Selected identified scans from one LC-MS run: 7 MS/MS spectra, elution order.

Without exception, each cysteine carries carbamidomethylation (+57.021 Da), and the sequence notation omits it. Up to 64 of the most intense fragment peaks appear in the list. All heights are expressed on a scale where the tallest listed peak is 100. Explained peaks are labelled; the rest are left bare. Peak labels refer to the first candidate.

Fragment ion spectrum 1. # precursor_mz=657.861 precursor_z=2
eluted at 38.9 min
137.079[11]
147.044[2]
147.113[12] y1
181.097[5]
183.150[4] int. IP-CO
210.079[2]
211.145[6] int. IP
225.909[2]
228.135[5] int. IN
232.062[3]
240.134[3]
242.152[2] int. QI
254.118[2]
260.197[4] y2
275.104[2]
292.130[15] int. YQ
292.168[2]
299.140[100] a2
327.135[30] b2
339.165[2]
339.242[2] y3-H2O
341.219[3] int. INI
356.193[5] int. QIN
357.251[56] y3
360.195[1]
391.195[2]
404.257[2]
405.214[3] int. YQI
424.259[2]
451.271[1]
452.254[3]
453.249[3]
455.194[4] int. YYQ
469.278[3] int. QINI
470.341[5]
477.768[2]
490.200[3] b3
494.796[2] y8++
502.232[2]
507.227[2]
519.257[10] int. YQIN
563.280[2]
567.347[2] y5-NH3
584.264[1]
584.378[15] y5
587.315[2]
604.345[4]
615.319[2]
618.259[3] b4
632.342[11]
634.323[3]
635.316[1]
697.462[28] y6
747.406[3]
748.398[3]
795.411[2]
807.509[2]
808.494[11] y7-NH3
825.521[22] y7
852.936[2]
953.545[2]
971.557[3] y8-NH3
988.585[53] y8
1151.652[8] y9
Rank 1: YYYQINIPLK, confident
Stretches of unproven order: N6-I7

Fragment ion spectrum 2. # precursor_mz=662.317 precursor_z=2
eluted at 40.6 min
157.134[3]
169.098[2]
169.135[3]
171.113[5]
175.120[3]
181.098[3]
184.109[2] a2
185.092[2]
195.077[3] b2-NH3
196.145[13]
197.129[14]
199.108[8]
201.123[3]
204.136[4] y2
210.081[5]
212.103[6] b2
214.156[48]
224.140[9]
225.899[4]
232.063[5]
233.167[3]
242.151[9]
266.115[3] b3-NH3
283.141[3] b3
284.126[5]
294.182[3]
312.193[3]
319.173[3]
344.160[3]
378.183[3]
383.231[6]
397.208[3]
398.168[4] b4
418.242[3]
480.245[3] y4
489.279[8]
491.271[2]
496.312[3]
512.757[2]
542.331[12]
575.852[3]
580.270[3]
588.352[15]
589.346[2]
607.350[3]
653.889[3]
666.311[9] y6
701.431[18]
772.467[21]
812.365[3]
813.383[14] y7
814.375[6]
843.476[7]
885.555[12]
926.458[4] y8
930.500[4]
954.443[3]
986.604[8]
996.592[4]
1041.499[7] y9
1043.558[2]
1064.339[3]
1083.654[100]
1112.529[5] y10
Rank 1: NPADLFGEFEGK, fairly confident
Stretches of unproven order: N1-P2, G7-E8, F9-E10, G11-K12
Another precursor seems to contribute: QIPTLALVAVGSR (2+, m/z 662.90): 175.120 [y1], 242.151 [b2], 319.173 [y3], 418.242 [y4], 489.279 [y5], 701.431 [y7], 772.467 [y8], 885.555 [y9], 986.604 [y10], 1083.654 [y11]

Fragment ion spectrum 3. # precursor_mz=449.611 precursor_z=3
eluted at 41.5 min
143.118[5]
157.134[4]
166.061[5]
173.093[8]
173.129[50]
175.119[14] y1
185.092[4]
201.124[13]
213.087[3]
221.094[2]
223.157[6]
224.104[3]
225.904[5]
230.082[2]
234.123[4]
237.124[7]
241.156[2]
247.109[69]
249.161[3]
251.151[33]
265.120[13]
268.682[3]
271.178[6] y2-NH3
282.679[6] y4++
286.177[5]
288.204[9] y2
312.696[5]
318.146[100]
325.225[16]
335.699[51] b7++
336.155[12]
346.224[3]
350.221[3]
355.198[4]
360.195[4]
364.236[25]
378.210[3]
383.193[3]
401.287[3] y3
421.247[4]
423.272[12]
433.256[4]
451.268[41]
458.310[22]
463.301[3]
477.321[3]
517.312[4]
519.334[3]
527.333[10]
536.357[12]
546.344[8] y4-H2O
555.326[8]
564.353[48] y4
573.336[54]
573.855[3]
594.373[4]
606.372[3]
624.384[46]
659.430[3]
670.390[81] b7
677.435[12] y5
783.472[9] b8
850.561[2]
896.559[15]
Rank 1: EGGAVKKLYLLR, fairly confident
Stretches of unproven order: E1-K7

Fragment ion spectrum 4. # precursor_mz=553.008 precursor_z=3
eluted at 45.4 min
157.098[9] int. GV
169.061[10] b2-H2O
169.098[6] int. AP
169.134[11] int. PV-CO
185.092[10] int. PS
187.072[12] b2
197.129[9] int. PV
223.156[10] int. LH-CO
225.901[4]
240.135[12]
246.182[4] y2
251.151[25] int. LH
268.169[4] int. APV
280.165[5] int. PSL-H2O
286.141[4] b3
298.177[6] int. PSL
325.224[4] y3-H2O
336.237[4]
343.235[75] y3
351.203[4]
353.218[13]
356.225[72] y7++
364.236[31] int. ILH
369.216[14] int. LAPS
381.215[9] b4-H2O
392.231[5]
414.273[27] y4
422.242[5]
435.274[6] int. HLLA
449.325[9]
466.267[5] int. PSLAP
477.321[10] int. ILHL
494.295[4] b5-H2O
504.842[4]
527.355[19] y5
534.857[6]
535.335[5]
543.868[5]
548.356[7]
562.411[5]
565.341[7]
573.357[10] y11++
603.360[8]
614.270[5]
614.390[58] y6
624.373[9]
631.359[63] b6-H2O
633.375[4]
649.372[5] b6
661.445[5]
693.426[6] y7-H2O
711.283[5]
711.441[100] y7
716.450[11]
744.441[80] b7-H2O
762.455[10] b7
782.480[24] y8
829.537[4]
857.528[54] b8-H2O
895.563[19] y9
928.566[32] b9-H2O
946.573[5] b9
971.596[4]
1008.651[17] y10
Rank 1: EGVILHLLAPSLAPVK, confident
Stretches of unproven order: E1-G2, V15-K16

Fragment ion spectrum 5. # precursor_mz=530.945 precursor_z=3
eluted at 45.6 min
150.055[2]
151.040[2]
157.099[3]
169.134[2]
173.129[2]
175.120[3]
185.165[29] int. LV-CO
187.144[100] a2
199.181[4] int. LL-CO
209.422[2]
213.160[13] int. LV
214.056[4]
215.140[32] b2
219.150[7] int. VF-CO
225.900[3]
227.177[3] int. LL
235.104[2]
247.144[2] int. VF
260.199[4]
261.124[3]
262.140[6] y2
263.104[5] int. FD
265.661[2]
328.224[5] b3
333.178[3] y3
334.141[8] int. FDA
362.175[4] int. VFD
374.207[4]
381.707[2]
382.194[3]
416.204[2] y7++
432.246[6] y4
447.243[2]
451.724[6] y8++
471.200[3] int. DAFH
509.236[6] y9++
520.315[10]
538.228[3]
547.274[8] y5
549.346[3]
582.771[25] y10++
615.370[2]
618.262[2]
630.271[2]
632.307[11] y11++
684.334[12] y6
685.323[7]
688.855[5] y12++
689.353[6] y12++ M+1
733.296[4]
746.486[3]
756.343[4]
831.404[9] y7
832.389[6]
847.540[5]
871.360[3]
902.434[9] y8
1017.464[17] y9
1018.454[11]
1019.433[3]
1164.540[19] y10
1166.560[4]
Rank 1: TLLVFDAFHDVADK, confident
Stretches of unproven order: T1-L2, D13-K14

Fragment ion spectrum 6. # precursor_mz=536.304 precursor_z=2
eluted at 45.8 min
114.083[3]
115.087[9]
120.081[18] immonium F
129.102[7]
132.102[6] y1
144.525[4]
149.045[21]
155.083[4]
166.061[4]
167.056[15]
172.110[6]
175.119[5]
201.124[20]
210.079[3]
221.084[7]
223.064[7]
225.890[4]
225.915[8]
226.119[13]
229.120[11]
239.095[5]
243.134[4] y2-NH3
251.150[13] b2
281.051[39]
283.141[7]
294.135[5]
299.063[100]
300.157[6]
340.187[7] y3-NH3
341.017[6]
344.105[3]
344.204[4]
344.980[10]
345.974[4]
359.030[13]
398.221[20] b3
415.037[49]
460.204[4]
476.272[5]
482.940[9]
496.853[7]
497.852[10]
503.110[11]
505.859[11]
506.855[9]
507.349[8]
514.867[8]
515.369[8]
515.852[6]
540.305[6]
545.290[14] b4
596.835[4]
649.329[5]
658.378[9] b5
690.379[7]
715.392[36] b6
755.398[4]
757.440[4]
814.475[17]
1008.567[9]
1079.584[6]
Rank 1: LHFFIGPQL, confident
Stretches of unproven order: L1-H2, P7-Q8

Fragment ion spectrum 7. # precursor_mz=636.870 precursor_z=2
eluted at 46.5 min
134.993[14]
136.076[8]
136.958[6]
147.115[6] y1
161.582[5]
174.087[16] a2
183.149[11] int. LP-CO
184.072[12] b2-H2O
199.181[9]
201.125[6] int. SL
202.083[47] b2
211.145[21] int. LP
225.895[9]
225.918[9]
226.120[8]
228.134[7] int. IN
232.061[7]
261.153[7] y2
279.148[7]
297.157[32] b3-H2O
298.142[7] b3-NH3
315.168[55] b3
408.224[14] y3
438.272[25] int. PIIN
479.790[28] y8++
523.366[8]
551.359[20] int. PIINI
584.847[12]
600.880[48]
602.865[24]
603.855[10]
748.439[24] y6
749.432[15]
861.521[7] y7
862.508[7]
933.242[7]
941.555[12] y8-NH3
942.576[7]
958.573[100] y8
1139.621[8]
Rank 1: NSLPIINIFNK, confident
Stretches of unproven order: N1-S2, I6-I8

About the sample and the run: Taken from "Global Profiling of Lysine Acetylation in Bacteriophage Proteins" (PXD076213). The study profiles lysine acetylation across the proteome of the Acinetobacter baumannii phage vB_AbaM_DLP3. It compares purified phage particles with phage-infected host cells sampled 15 minutes after infection, and tests several protein solubilisation methods (urea, RapiGest, deoxycholate) to improve coverage. Protease: trypsin. The instrument was Q Exactive HF, and the fragmentation method was HCD.